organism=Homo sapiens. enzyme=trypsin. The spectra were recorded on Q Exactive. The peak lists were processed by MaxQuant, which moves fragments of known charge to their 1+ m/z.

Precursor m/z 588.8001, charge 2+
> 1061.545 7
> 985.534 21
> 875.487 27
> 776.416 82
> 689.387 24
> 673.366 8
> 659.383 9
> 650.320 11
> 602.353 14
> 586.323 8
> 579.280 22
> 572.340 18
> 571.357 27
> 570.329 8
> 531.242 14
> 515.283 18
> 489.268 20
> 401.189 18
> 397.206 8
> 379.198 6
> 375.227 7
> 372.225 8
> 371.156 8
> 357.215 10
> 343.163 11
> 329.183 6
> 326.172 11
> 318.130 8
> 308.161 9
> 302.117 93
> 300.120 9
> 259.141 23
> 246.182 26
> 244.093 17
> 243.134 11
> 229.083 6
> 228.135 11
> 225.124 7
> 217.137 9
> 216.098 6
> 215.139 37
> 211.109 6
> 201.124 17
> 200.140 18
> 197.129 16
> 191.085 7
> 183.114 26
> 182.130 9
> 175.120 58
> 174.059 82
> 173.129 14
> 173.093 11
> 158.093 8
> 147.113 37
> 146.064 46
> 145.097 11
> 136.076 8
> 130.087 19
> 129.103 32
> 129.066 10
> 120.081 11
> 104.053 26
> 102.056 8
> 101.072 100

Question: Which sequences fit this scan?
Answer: [Acetyl]-MQVSSLNEVK [0.99]

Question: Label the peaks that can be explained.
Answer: 101.07 = imm(Q), 302.12 = b2, 776.42 = y7, 174.06 = b1, 146.06 = a1, 147.11 = y1, 129.10 = y1-H2O, 875.49 = y8, 183.11 = int(SL-H2O), 104.05 = imm(M), 246.18 = y2, 689.39 = y6, 985.53 = y9-H2O, 489.27 = y4, 130.09 = y1-NH3, 200.14 = int(QV-CO), 401.19 = b3, 244.09 = int(NE), 201.12 = int(SL), 602.35 = y5, 173.13 = int(SL-CO), 228.14 = int(QV), 343.16 = int(NEV), 357.22 = y3-H2O, 102.06 = imm(E), 375.23 = y3, 216.10 = int(NE-CO)

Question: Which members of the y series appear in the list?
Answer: y1, y2, y3, y4, y5, y6, y7 and y8.

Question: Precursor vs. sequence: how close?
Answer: Theory gives m/z 588.8001; the error is then 0.0 ppm.

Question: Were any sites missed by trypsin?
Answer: It has none.

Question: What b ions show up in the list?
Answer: b1, b2 and b3.